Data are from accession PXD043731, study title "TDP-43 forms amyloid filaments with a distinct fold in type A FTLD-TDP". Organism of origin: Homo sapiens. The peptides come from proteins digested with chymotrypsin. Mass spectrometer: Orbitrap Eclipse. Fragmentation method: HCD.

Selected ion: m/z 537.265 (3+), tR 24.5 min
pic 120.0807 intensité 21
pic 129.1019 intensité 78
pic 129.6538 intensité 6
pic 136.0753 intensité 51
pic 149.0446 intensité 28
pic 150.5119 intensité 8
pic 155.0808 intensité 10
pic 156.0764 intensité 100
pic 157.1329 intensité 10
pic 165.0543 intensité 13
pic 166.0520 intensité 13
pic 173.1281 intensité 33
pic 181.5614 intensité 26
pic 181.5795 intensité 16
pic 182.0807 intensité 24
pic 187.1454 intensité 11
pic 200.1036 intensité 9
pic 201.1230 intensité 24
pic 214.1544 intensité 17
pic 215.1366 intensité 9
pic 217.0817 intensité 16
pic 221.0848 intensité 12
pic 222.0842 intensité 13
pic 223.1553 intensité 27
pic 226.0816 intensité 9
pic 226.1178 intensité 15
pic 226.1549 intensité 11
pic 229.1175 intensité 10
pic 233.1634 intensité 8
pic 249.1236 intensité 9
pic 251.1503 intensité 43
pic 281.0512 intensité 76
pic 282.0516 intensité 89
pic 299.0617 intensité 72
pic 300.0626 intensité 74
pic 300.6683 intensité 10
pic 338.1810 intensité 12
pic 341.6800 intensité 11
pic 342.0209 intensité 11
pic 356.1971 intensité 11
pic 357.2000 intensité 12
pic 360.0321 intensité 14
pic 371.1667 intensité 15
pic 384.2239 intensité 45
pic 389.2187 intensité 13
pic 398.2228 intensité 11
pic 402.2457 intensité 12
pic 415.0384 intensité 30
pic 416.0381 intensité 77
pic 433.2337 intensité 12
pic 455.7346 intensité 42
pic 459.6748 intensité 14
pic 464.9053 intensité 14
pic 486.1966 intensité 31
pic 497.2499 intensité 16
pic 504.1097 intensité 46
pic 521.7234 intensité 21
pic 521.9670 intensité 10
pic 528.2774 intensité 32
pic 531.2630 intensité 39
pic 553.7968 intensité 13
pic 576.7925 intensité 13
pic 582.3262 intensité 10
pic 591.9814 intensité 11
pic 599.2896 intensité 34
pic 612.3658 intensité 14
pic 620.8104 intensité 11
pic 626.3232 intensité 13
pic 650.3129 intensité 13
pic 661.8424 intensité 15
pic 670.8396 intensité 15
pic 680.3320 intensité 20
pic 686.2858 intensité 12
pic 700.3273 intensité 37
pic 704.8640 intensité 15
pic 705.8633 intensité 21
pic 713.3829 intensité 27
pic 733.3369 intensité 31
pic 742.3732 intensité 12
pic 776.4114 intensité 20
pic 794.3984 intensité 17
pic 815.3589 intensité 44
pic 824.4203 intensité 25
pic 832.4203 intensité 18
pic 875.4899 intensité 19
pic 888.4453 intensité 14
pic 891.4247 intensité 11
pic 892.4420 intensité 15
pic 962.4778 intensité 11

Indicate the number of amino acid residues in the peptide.
It contains 14 residues.

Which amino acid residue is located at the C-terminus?
Histidine, H.

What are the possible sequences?
HLSKSELDTIDSQH (secure, 99%)

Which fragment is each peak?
{"156.0764": "y1", "223.1553": "a2", "251.1503": "b2", "338.1810": "b3", "341.6800": "b6^2+", "371.1667": "y3", "389.2187": "b7-H2O^2+", "398.2228": "b7^2+", "455.7346": "b8^2+", "486.1966": "y4", "497.2499": "b9-H2O^2+", "531.2630": "precursor-H2O^3+", "553.7968": "b10-H2O^2+", "599.2896": "y5", "680.3320": "y12^2+", "700.3273": "y6", "815.3589": "y7", "892.4420": "b8-H2O"}

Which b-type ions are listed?
b2, b3, b6, b7 and b8.

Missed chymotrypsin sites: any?
The chain stayed uncut after L2 and L7, which makes 2.

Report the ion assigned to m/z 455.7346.
Assignment for m/z 455.7346: b8^2+, i.e. the first 8 residues (HLSKSELD), charge 2+.